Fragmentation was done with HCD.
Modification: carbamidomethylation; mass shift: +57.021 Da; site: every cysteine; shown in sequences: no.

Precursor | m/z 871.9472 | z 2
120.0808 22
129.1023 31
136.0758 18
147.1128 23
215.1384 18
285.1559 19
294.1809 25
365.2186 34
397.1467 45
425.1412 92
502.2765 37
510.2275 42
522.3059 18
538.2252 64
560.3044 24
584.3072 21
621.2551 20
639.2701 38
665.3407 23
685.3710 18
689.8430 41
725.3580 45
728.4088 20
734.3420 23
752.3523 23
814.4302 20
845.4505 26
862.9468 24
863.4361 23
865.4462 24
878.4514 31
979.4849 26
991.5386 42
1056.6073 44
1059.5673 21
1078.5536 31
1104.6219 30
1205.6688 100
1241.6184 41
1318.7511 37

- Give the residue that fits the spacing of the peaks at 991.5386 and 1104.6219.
  Gap 113.0833: leucine or isoleucine (L/I), residue mass 113.0841.

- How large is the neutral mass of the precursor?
  Mass (neutral) 1741.880 Da, computed as (m/z − 1.00728) × 2.

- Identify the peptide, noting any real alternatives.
  DGDHLTLLNVYHAFK
Estimated probability: 0.99
Lower-ranked matches: nothing close

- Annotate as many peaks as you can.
  - y1, 147.1128
- y2, 294.1809
- y3, 365.2186
- y4, 502.2765
- y5, 665.3407
- y7, 878.4514
- y8, 991.5386
- y9, 1104.6219
- y10, 1205.6688
- y11, 1318.7511
- y12++, 728.4088
- y14++, 814.4302
- b4, 425.1412
- b5, 538.2252
- b6, 639.2701
- b7, 752.3523
- b8, 865.4462
- b9, 979.4849
- b10, 1078.5536
- b11, 1241.6184
- b12++, 689.8430
- b13++, 725.3580
- y1-H2O, 129.1023
- b7-H2O, 734.3420
- a4, 397.1467
- a5, 510.2275
- p-H2O++, 862.9468
- p-NH3++, 863.4361
- int(LT), 215.1384
- immonium F, 120.0808
- immonium Y, 136.0758

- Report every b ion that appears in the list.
  b4, b5, b6, b7, b8, b9, b10, b11, b12 and b13.

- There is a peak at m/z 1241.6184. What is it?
  At m/z 1241.6184: b11, corresponding to the first 11 residues (DGDHLTLLNVY), charge 1+.

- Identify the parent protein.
  ATP-dependent RNA helicase DHX15 (DHX15, O43143), residues 621 to 635.

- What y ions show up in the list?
  y1, y2, y3, y4, y5, y7, y8, y9, y10, y11, y12 and y14.